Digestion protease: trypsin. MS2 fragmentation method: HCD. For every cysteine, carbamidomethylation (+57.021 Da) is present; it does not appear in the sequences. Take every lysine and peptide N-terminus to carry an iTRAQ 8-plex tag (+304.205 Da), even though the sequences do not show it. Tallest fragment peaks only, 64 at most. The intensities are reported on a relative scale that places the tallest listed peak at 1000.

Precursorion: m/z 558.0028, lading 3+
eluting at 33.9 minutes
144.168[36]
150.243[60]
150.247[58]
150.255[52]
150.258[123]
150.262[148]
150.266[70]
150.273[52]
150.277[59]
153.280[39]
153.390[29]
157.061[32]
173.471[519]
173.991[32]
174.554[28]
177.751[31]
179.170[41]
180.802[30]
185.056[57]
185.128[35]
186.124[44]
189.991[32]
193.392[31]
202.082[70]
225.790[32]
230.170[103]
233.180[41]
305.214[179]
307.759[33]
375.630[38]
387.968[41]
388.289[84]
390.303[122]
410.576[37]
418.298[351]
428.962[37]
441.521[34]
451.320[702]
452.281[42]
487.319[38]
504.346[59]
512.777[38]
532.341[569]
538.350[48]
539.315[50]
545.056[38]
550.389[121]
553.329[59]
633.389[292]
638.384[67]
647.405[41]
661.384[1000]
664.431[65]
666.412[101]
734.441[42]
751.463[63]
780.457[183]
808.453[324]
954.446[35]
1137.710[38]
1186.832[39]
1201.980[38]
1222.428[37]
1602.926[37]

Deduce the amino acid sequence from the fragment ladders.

Precursor at m/z 558.0028 and 3+, hence neutral mass 1670.987 Da.

y ladder as read from the C-terminus, with water plus a proton (19.018) as the base:
y1 451.320: +432.302 = K(+304.21)
y2 550.389: +99.069 = V
y3 664.431: +114.042 = N
y4 751.463: +87.032 = S
Spacing between the final y ion and MH+: 920.53 = an unresolved gap

b ladder from the N-terminus, baseline proton = 1.007:
b1 418.298: +417.291 = L/I with the terminal +304.21
b2 532.341: +114.043 = N
b3 661.384: +129.043 = E
b4 808.453: +147.069 = F

Given the precursor mass, the b ion at 808.453 and the y ion at 751.463 break bonds that are 113.09 apart: L/I

Match = LNEFLSNVK, mass (calc.) = 1670.982 Da. These steps cannot tell L from I.

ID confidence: secure, 99%
Fragment matches:
- y1, 451.320
- y2, 550.389
- y3, 664.431
- y4, 751.463
- b1, 418.298
- b2, 532.341
- b3, 661.384
- b4, 808.453
- y3-NH3, 647.405
- y4-NH3, 734.441
- a1, 390.303
- a2, 504.346
- a3, 633.389
- a4, 780.457
- int(SN), 202.082
- tag ion, 305.214